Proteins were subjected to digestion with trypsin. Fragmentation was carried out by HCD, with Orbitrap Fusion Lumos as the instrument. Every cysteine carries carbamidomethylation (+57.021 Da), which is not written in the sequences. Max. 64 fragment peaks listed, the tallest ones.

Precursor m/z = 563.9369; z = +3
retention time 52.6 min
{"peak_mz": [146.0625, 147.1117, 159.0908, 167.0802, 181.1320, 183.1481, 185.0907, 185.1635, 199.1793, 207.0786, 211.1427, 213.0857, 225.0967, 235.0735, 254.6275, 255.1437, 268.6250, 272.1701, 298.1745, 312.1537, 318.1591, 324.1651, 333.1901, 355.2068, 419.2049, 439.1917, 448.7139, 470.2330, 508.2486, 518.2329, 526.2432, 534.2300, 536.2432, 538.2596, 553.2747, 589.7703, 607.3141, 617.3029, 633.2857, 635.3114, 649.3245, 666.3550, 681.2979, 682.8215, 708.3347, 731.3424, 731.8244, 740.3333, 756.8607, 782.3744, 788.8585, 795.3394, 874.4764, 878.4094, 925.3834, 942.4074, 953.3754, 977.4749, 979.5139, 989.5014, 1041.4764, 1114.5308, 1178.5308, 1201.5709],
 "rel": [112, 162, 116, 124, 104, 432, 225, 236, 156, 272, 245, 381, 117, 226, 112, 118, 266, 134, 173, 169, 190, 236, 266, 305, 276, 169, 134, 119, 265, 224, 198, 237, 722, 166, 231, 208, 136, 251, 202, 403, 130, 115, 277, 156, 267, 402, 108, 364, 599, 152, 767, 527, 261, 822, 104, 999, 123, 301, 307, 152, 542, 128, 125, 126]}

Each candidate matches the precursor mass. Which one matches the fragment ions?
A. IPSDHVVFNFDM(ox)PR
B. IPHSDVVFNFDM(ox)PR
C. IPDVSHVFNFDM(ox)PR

Select C (IPDVSHVFNFDM(ox)PR).

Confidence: 99%
Ions assigned: y(2) 272.1701, y(3) 419.2049, y(4) 534.2300, y(5) 681.2979, y(6) 795.3394, y(7) 942.4074, y(8) 1041.4764, y(9) 1178.5308, y(9)^2 589.7703, y(10)^2 633.2857, y(11)^2 682.8215, y(12)^2 740.3333, y(13)^2 788.8585, y(13)^3 526.2432, b(2) 211.1427, b(6) 649.3245, y(2)-NH3 255.1437, y(3)-CH4SO 355.2068, y(4)-CH4SO 470.2330, y(5)-CH4SO 617.3029, y(6)-CH4SO 731.3424, y(7)-CH4SO 878.4094, y(7)-NH3 925.3834, y(8)-CH4SO 977.4749, y(9)-CH4SO 1114.5308, y(10)-CH4SO 1201.5709, y(12)-CH4SO^2 708.3347, y(12)-NH3^2 731.8244, y(13)-CH4SO^2 756.8607, a(2) 183.1481, a(3) 298.1745, internal PDV 312.1537, internal VSH 324.1651, internal DVSH 439.1917, internal VFNF 508.2486, internal PDVSH 536.2432, internal PDVSHV 635.3114